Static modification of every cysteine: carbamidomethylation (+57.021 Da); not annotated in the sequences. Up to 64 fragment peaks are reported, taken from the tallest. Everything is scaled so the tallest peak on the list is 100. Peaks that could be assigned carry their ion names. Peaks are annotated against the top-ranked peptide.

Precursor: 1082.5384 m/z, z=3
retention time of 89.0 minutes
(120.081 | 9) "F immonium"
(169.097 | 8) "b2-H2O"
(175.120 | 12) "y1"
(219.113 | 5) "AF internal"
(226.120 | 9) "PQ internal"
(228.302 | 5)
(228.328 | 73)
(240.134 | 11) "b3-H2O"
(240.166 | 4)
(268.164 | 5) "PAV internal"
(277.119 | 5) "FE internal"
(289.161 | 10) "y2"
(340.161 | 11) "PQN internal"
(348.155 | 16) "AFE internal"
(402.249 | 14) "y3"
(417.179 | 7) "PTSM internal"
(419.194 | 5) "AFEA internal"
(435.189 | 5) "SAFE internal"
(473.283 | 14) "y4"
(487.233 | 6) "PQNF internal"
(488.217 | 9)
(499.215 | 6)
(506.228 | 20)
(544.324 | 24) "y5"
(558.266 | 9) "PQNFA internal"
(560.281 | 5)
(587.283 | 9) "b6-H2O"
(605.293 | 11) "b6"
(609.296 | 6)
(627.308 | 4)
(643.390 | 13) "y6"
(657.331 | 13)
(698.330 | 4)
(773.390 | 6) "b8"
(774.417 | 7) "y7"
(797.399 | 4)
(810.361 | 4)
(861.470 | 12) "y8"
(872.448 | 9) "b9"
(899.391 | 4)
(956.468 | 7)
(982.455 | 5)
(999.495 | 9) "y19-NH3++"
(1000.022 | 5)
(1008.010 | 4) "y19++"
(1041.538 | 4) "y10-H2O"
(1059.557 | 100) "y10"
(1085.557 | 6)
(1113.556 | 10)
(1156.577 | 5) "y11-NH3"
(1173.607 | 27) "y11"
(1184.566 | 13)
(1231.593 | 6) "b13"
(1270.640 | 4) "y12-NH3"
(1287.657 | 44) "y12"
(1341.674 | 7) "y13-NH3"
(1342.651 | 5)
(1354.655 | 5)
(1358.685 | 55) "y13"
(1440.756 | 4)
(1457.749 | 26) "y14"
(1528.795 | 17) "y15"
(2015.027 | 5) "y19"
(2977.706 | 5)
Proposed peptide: VSAFEAPAVSNGTPQNFAVANNPTSMVAALNR 99%
Modified residues: none
Elemental formula: C140H221N41O46S
Mass error: -0.0 ppm
Explained intensity: 71%
Measured neutral mass: 3244.593 Da

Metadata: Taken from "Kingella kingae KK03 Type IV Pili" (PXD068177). Taxon: Kingella kingae PYKK081. Sample conditions: strain: KK03; genotype: wild type; material: purified type IV pili; medium: chocolate agar. Cleaved with trypsin. The instrument was Orbitrap Exploris 480.